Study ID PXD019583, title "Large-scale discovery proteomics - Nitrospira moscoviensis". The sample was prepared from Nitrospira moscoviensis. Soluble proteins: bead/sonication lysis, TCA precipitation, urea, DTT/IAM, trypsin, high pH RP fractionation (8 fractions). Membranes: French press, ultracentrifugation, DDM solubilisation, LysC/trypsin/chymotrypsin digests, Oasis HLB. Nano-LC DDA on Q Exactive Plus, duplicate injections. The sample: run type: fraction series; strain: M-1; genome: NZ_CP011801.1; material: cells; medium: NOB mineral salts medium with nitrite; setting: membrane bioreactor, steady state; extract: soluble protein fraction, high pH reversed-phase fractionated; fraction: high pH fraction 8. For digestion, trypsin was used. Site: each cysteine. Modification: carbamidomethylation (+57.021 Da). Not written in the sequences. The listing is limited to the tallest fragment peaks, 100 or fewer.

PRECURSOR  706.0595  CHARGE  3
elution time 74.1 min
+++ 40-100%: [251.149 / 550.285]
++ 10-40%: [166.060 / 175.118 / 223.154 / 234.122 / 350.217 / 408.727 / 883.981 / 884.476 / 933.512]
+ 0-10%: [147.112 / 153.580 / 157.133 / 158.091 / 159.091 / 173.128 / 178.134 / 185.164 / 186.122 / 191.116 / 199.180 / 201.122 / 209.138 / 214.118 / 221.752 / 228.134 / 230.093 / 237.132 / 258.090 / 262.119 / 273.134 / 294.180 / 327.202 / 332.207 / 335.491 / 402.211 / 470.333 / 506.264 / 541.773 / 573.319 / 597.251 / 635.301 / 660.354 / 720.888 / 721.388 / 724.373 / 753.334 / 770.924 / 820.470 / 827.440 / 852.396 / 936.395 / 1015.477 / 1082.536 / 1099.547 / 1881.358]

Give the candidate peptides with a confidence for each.
LHVLNVLLDPADRSPGMIR
Confidence: confident

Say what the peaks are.
y1-17 at 158.09, y1 at 175.12, int. NV-28 at 186.12, int. HV-28 at 209.14, int. NV at 214.12, a2 at 223.15, int. LN at 228.13, int. HV at 237.13, b2 at 251.15, int. VLN at 327.20, b3-18 at 332.21, b3 at 350.22, y3-17 at 402.21, y7^2 at 408.73, y10-17^2 at 541.77, y10^2 at 550.29, y5 at 573.32, y6 at 660.35, y13^2 at 720.89, y13^2 13C at 721.39, y15^2 at 827.44, y16^2 at 883.98, y16^2 13C at 884.48, y17^2 at 933.51, y10-17 at 1082.54

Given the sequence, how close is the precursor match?
Theoretical m/z = 706.0614, thus error = -2.6 ppm.

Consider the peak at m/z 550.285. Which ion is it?
The peak at m/z 550.285 belongs to y10^2, i.e. the last 10 residues (PADRSPGMIR), charge 2+.